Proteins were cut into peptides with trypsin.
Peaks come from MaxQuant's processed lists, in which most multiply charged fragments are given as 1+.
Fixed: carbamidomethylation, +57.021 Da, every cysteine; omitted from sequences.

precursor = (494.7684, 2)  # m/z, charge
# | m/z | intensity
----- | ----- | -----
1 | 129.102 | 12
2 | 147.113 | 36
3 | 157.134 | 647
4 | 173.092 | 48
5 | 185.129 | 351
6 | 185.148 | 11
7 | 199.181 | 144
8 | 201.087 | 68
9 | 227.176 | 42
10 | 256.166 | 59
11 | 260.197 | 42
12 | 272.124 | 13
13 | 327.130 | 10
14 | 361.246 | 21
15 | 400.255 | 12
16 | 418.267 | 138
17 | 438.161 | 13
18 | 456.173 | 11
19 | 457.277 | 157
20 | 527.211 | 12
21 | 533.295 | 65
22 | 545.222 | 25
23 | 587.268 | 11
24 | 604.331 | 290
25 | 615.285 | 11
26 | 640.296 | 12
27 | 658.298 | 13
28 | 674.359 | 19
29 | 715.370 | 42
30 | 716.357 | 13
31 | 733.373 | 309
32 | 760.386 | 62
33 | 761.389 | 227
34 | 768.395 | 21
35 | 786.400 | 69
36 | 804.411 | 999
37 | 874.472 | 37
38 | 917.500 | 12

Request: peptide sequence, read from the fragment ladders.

Precursor (2+) at m/z 494.7684: neutral mass 987.522 Da.

y series (read from the C-terminus; start 19.018, water plus a proton):
y1 147.113: +128.095 = K
y2 260.197: +113.084 = L/I
y3 361.246: +101.049 = T
y4 418.267: +57.021 = G
y5 533.295: +115.028 = D
y6 604.331: +71.036 = A
y7 733.373: +129.042 = E
y8 804.411: +71.038 = A
y9 917.500: +113.089 = L/I
Gap from the last y ion to MH+: 71.03 = A

We read the b series from the N-terminus, starting from a proton (1.007):
b2 185.129: +184.122 = a gap that may be A + L/I (this step gives no order)
b3 256.166: +71.037 = A

ALAEADGTLK, calculated mass 987.524 Da, is the peptide that was matched. Note that the steps do not separate L from I.

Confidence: very strong
Peak identities:
ion	m/z
y8	804.41
a2	157.13
b2	185.13
y7	733.37
y6	604.33
y4	418.27
y8-H2O	786.40
AE internal	201.09
y5	533.30
b3	256.17
AE-CO internal	173.09
y7-H2O	715.37
y2	260.20
y1	147.11
y3	361.25
AEA internal	272.12
y1-H2O	129.10
y9	917.50
y4-H2O	400.26